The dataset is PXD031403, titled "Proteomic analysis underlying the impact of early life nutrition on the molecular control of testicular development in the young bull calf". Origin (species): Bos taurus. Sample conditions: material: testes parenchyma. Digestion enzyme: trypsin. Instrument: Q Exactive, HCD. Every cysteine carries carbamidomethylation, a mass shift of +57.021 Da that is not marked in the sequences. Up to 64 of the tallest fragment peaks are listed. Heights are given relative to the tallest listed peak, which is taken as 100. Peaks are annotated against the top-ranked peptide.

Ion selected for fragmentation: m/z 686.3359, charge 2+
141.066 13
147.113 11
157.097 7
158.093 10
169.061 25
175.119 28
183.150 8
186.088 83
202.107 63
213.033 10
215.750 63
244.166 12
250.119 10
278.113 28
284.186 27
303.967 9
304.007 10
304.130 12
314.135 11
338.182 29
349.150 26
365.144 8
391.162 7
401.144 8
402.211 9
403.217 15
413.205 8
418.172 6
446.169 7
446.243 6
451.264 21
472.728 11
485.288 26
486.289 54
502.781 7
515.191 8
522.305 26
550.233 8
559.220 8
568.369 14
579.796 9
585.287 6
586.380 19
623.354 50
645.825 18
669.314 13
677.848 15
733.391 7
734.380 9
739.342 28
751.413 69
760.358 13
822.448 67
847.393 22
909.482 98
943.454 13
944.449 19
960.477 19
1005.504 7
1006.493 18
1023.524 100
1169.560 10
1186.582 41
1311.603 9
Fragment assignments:
y1 +R 175.119
y2 +Y 338.182
y3 +L 451.264
y4 +A 522.305
y5 +T 623.354
y6 +Q 751.413
y7 +A 822.448
y8 +S 909.482
y9 +N 1023.524
y10 +Y 1186.582
b2 +AN 186.088
b3 +Y 349.150
b5 +NS 550.233
y6-18 733.391
y6-17 734.380
y7-17^2+ 403.217
y8-18^2+ 446.243
y9-18 1005.504
y9-17 1006.493
y10-17 1169.560
y10-17^2+ 585.287
b2-17 169.061
b4-17 446.169
a2 158.093
internal NY-28 250.119
internal NY 278.113
internal YNS 365.144
Plausible peptides:
  ANYNSAQTALYR (0.99)
Modified residues: none; Molecular formula: C59H90N18O20; Calculated mass: 1370.6579 Da; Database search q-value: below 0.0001; Protein: Basement membrane-specific heparan sulfate proteoglycan core protein (LAMA1, F1MEG3); Location: 677-688; Organism: Bos taurus; Residues the ladder does not order: A1-N2